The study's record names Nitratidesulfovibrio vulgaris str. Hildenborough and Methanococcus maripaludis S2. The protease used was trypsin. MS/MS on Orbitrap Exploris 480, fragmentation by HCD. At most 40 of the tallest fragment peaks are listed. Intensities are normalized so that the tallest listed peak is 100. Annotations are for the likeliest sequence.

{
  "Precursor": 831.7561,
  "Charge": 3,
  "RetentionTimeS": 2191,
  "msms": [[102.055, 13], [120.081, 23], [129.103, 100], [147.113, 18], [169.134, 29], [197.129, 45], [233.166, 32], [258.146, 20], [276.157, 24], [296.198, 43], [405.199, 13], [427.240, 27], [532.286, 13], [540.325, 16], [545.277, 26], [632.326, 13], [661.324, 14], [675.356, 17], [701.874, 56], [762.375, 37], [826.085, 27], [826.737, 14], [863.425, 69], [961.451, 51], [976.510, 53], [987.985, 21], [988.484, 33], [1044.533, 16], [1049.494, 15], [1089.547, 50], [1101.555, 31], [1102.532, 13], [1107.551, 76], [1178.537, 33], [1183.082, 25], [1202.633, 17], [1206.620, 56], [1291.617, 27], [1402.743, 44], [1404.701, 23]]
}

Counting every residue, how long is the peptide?
It contains 21 residues.

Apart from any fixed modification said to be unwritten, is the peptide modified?
No, there is none to report.

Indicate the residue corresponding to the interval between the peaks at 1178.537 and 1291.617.
The step is 113.080; leucine or isoleucine (L/I) has residue mass 113.084 and matches it.

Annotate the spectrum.
imm(E) = 102.055, y_1-H2O = 129.103, y_1 = 147.113, y_2-H2O = 258.146, y_2 = 276.157, y_3 = 405.199, y_9^2 = 545.277, y_5 = 632.326, precursor-NH3^3 = 826.085, y_8 = 961.451, y_17^2 = 987.985, b_17^2 = 988.484, y_18^2 = 1044.533, b_9 = 1049.494, y_9 = 1089.547, y_19^2 = 1101.555, b_10 = 1178.537, y_20^2 = 1183.082, y_10 = 1202.633, b_11 = 1291.617, b_12 = 1404.701

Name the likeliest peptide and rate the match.
KYNLNADTEELIKEAENIEEK
Confidence in the match: 0.99
Likely also present: FIPVVMLTTESQAAR (2+, m/z 831.96): y_5 = 532.286, y_7 = 762.375, y_8 = 863.425, y_9 = 976.510, y_10 = 1107.551, y_11 = 1206.620, y_13 = 1402.743